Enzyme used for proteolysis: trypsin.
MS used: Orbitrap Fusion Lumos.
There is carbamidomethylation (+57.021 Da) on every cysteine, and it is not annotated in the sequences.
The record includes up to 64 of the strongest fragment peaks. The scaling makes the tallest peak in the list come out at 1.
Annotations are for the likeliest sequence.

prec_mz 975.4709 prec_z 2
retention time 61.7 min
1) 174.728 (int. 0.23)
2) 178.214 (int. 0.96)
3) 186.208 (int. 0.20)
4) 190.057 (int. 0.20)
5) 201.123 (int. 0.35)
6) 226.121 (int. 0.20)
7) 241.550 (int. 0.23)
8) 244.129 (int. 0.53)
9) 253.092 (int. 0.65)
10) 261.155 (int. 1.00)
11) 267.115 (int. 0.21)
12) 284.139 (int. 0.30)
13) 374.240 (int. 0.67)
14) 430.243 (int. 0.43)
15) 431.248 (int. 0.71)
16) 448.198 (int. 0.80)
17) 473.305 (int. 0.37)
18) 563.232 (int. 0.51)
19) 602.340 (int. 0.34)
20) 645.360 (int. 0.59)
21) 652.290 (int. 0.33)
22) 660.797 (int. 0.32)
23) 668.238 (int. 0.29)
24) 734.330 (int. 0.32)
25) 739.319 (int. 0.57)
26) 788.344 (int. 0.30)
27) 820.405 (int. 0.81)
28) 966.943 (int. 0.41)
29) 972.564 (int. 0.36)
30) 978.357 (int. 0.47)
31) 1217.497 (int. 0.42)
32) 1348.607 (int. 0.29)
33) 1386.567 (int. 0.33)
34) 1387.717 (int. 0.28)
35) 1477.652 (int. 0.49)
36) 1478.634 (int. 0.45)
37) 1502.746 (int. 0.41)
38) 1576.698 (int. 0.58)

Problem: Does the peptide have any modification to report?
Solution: Modifications to report: none.

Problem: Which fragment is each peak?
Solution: 244.129 [y2-NH3]; 253.092 [internal HD]; 261.155 [y2]; 374.240 [y3]; 448.198 [b3]; 473.305 [y4]; 563.232 [b4]; 602.340 [y5]; 739.319 [b11²⁺]; 820.405 [y13²⁺]; 966.943 [prec-NH3²⁺]; 972.564 [y8]; 978.357 [b7]; 1217.497 [b9-H2O]; 1348.607 [b10]; 1387.717 [y11]; 1477.652 [b11]; 1502.746 [y12]; 1576.698 [b12]

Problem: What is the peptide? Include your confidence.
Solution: FYHDWNDKEIEVLNK
Confidence in the match: almost certain
Not ruled out: none